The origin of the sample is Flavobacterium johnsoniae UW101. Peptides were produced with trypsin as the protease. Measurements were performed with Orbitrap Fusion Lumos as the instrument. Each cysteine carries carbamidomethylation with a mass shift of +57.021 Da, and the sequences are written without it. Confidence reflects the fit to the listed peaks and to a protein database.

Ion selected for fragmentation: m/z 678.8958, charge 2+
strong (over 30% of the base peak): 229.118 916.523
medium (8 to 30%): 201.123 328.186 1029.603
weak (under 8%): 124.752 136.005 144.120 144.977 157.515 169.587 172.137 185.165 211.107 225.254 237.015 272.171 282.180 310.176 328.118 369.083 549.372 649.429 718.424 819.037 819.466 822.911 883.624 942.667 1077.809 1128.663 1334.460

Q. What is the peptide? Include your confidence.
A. EVVIPTAYIVPR (confidence 0.99)

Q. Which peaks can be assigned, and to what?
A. {"y2": 272.171, "y6": 718.424, "y7": 819.466, "y8": 916.523, "y9": 1029.603, "y10": 1128.663, "b2": 229.118, "b3": 328.186, "b2-H2O": 211.107, "b3-H2O": 310.176, "a2": 201.123}

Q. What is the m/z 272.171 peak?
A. The peak at m/z 272.171 is the ion y2, which here means the last 2 residues (PR), charge 1+.

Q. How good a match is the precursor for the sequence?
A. The calculated m/z equals 678.8979; accordingly, the error equals -3.1 ppm.